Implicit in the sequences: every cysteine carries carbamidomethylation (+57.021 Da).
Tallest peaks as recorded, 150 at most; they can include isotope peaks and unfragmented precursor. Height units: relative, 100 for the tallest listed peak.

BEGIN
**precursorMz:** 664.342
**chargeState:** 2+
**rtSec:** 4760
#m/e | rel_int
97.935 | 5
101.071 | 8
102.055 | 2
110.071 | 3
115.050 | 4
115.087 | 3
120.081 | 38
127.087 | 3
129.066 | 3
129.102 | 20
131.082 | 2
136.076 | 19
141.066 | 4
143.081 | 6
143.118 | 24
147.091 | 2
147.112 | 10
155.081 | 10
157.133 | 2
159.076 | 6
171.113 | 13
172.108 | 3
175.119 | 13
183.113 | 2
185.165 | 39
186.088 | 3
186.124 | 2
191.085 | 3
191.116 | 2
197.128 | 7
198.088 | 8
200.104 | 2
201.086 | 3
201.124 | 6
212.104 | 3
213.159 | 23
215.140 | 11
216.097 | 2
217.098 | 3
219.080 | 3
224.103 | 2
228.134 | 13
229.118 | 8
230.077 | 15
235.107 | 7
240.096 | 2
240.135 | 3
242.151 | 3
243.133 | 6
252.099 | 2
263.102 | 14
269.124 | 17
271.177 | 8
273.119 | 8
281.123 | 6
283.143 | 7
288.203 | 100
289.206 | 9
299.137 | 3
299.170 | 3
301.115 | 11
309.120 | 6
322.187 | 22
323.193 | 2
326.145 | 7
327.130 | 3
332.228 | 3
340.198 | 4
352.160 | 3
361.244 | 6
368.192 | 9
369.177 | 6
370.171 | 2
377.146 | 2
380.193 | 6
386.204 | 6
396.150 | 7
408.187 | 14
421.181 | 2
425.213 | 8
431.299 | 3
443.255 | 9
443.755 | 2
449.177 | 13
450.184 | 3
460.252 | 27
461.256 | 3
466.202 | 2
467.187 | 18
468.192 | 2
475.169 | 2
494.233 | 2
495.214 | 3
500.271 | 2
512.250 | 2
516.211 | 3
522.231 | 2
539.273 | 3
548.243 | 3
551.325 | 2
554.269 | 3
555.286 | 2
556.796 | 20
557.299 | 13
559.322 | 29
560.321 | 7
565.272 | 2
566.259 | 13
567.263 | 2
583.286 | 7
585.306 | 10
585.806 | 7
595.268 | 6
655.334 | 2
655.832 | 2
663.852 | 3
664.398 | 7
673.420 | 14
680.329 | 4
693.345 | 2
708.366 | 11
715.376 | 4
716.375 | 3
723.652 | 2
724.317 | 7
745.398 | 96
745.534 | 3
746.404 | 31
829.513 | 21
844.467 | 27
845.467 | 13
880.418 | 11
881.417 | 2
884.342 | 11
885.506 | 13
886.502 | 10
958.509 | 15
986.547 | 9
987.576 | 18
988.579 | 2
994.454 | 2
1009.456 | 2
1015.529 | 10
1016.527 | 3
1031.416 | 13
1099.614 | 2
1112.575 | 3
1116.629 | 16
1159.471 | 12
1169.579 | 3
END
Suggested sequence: ASGPGNVWVGDIR (99%)
Calculated mass: 1326.6680 Da; Matched intensity: 43%; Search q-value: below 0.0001; Observed mass: 1326.669 Da; Order not shown by the fragments: A1-S2, G10-D11
Peak assignments:
- 131.082: a2
- 141.066: b2-H2O
- 159.076: b2
- 175.119: y1
- 198.088: b3-H2O
- 212.104: internal GPG
- 216.097: b3
- 269.124: internal PGN
- 271.177: y2-NH3
- 288.203: y2
- 289.206: y2 iso1
- 299.137: internal SGPG
- 326.145: internal GPGN
- 352.160: b5-H2O
- 368.192: internal PGNV
- 370.171: b5
- 386.204: y3-NH3
- 460.252: y4
- 461.256: y4 iso1
- 466.202: b6-H2O
- 467.187: b6-NH3
- 468.192: b6-NH3 iso1
- 554.269: internal PGNVW
- 555.286: a7
- 556.796: y10 2+
- 557.299: y10 2+ iso1
- 559.322: y5
- 560.321: y5 iso1
- 565.272: b7-H2O
- 566.259: b7-NH3
- 567.263: b7-NH3 iso1
- 583.286: b7
- 585.306: y11 2+
- 585.806: y11 2+ iso1
- 655.334: precursor-H2O 2+
- 655.832: precursor-H2O 2+ iso1
- 745.398: y6
- 746.404: y6 iso1
- 844.467: y7
- 845.467: y7 iso1
- 958.509: y8
- 1015.529: y9
- 1016.527: y9 iso1
- 1112.575: y10

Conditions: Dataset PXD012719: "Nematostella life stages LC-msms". The sample originates from Nematostella vectensis. The digesting enzyme was trypsin. Acquisition: HCD on Q Exactive.